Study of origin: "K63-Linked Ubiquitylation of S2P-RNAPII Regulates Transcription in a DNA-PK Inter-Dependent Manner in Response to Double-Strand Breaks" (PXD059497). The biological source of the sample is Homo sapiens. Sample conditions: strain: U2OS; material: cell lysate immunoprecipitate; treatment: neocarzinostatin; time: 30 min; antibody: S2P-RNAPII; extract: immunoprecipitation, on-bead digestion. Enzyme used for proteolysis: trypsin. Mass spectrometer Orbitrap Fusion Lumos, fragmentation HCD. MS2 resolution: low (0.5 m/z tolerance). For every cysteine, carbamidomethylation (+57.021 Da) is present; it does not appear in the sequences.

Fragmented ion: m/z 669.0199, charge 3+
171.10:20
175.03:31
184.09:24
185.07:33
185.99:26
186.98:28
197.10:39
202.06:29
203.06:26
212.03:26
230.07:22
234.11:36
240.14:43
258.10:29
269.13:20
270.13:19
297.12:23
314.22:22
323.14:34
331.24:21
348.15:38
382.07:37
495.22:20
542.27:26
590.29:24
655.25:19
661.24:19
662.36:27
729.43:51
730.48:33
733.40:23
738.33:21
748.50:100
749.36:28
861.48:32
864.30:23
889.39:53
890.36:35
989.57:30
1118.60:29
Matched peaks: 234.11 y2 +SK, 348.15 y3 +N, 590.29 y5 +LE, 661.24 y6 +A, 748.50 y7 +S, 861.48 y8 +I, 989.57 y9 +K, 495.22 y9²⁺, 1118.60 y10 +E, 230.07 b2 +QT, 212.03 b2-H2O, 542.27 b5-H2O, 655.25 b6-H2O, 202.06 a2, 331.24 y6²⁺ or y3-NH3, 749.36 y7 isotope
Call: QTQSDLTIEKISALENSK (prob. 99%)
Chemical formula: C84H145N23O33
Calculated monoisotopic mass: 2004.0375 Da
Intensity explained: 41%
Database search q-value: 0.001
Taxon: Homo sapiens
Neutral mass: 2004.038 Da
Order not shown by the fragments: Q1-T2, Q3-I8, L14-E15, S17-K18